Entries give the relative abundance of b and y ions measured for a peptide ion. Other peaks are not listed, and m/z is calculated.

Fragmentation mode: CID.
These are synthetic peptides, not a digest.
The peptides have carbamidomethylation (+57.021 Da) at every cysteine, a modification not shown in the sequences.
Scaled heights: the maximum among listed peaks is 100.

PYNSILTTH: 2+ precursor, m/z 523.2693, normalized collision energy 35
```
156.077 [20.0] (y1)
257.124 [10.0] (y2)
261.123 [25.0] (b2)
358.172 [27.5] (y3)
375.166 [32.5] (b3)
393.211 [5.0] (y7^2+)
462.198 [25.0] (b4)
471.256 [100.0] (y4)
474.743 [22.5] (y8^2+)
575.282 [17.5] (b5)
584.340 [32.5] (y5)
671.372 [97.5] (y6)
688.366 [17.5] (b6)
785.415 [100.0] (y7)
789.414 [5.0] (b7)
890.462 [7.5] (b8)
948.479 [22.5] (y8)
```

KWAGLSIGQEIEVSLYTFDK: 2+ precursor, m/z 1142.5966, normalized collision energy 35
```
386.219 [2.6] (b3)
409.208 [10.5] (y3)
443.240 [2.6] (b4)
510.256 [18.4] (y4)
556.324 [18.4] (b5)
592.327 [5.3] (b11^2+)
607.819 [5.3] (y10^2+)
643.356 [7.9] (b6)
672.340 [5.3] (y11^2+)
673.319 [21.1] (y5)
706.383 [2.6] (b13^2+)
736.369 [7.9] (y12^2+)
749.899 [5.3] (b14^2+)
756.440 [31.6] (b7)
764.880 [5.3] (y13^2+)
786.403 [15.8] (y6)
806.441 [7.9] (b15^2+)
813.462 [29.0] (b8)
821.422 [5.3] (y14^2+)
864.938 [7.9] (y15^2+)
873.435 [60.5] (y7)
887.972 [5.3] (b16^2+)
921.480 [10.5] (y16^2+)
938.496 [21.1] (b17^2+)
941.520 [18.4] (b9)
949.991 [7.9] (y17^2+)
972.504 [39.5] (y8)
985.509 [5.3] (y18^2+)
1012.030 [18.4] (b18^2+)
1069.544 [42.1] (b19^2+)
1070.563 [26.3] (b10)
1078.549 [92.1] (y19^2+)
1101.546 [60.5] (y9)
1183.647 [18.4] (b11)
1214.630 [34.2] (y10)
1312.690 [29.0] (b12)
1343.673 [31.6] (y11)
1411.758 [44.7] (b13)
1471.731 [13.2] (y12)
1498.790 [13.2] (b14)
1528.753 [100.0] (y13)
1611.874 [26.3] (b15)
1641.837 [26.3] (y14)
1728.869 [31.6] (y15)
1774.937 [18.4] (b16)
1841.953 [5.3] (y16)
1875.985 [5.3] (b17)
1898.975 [10.5] (y17)
1970.012 [18.4] (y18)
```

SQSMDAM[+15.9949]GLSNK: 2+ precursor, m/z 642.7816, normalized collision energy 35
```
216.098 [24.0] (b2)
261.156 [6.0] (y2)
303.130 [8.0] (b3)
348.188 [36.0] (y3)
434.170 [4.0] (b4)
461.272 [2.0] (y4)
518.293 [20.0] (y5)
535.236 [8.0] (y10^2+)
549.197 [12.0] (b5)
599.266 [6.0] (y11^2+)
620.234 [8.0] (b6)
665.329 [14.0] (y6)
736.366 [22.0] (y7)
767.270 [6.0] (b7)
824.291 [2.0] (b8)
851.393 [38.0] (y8)
937.375 [22.0] (b9)
982.433 [26.0] (y9)
1024.407 [4.0] (b10)
1069.465 [100.0] (y10)
1138.450 [6.0] (b11)
```

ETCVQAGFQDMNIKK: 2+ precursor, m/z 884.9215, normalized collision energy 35
```
275.208 [2.0] (y2)
388.292 [3.0] (y3)
391.128 [3.0] (b3)
490.197 [2.0] (b4)
502.335 [4.0] (y4)
618.255 [2.0] (b5)
633.375 [12.0] (y5)
640.327 [3.0] (y11^2+)
689.292 [4.0] (b6)
689.861 [3.0] (y12^2+)
746.314 [2.0] (b7)
748.402 [9.0] (y6)
769.876 [13.0] (y13^2+)
811.869 [1.0] (b14^2+)
820.400 [13.0] (y14^2+)
876.461 [100.0] (y7)
893.382 [1.0] (b8)
1023.529 [8.0] (y8)
1080.551 [36.0] (y9)
1136.468 [3.0] (b10)
1151.588 [31.0] (y10)
1267.508 [2.0] (b11)
1279.646 [14.0] (y11)
1378.715 [4.0] (y12)
1494.635 [5.0] (b13)
1622.730 [2.0] (b14)
```

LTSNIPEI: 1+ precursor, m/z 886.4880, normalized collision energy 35
```
358.197 [37.0] (y3)
416.214 [13.0] (b4)
471.281 [3.0] (y4)
529.298 [100.0] (b5)
626.351 [3.0] (b6)
672.356 [2.0] (y6)
755.393 [14.0] (b7)
773.404 [8.0] (y7)
```

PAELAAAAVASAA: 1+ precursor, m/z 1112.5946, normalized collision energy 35
```
411.224 [4.9] (b4)
482.261 [3.3] (b5)
553.298 [6.6] (b6)
624.335 [14.8] (b7)
695.372 [45.9] (b8)
794.441 [67.2] (b9)
865.478 [100.0] (b10)
952.510 [47.5] (b11)
1023.547 [50.8] (b12)
```

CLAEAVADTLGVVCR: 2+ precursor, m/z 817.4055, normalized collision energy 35
```
274.122 [3.0] (b2)
335.150 [35.0] (y2)
345.159 [10.0] (b3)
402.723 [2.0] (y7^2+)
434.218 [86.0] (y3)
460.237 [3.0] (y8^2+)
474.202 [11.0] (b4)
495.755 [3.0] (y9^2+)
533.286 [26.0] (y4)
545.239 [13.0] (b5)
580.808 [3.0] (y11^2+)
590.308 [100.0] (y5)
644.307 [35.0] (b6)
645.330 [27.0] (y12^2+)
680.848 [4.0] (y13^2+)
703.392 [29.0] (y6)
715.344 [31.0] (b7)
737.390 [5.0] (y14^2+)
804.440 [19.0] (y7)
830.371 [11.0] (b8)
919.467 [44.0] (y8)
931.419 [18.0] (b9)
990.504 [74.0] (y9)
1044.503 [43.0] (b10)
1089.572 [23.0] (y10)
1101.525 [14.0] (b11)
1160.609 [10.0] (y11)
1200.593 [57.0] (b12)
1289.652 [7.0] (y12)
1299.661 [29.0] (b13)
1360.689 [7.0] (y13)
1459.692 [8.0] (b14)
```

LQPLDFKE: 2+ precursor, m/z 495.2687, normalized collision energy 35
```
148.060 [1.0] (y1)
242.150 [20.0] (b2)
276.155 [11.0] (y2)
326.171 [2.0] (y5^2+)
374.697 [47.0] (y6^2+)
421.742 [2.0] (b7^2+)
423.224 [5.0] (y3)
438.727 [2.0] (y7^2+)
452.287 [3.0] (b4)
538.251 [4.0] (y4)
567.314 [3.0] (b5)
651.335 [2.0] (y5)
714.382 [14.0] (b6)
748.388 [100.0] (y6)
842.477 [8.0] (b7)
```

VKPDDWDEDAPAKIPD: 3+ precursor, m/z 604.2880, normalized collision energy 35
```
228.171 [2.0] (b2)
231.098 [16.0] (y2)
320.687 [31.0] (y6^2+)
344.182 [2.0] (y3)
356.205 [3.0] (y7^2+)
472.277 [3.0] (y4)
493.217 [2.0] (b8^2+)
535.754 [1.0] (y10^2+)
543.314 [4.0] (y5)
550.730 [10.0] (b9^2+)
555.277 [3.0] (b5)
586.249 [33.0] (b10^2+)
634.775 [2.0] (b11^2+)
640.366 [43.0] (y6)
670.294 [2.0] (b12^2+)
711.404 [3.0] (y7)
734.341 [12.0] (b13^2+)
741.357 [2.0] (b6)
790.883 [100.0] (b14^2+)
792.347 [16.0] (y14^2+)
826.430 [2.0] (y8)
856.384 [2.0] (b7)
985.426 [2.0] (b8)
1100.453 [3.0] (b9)
1171.490 [11.0] (b10)
```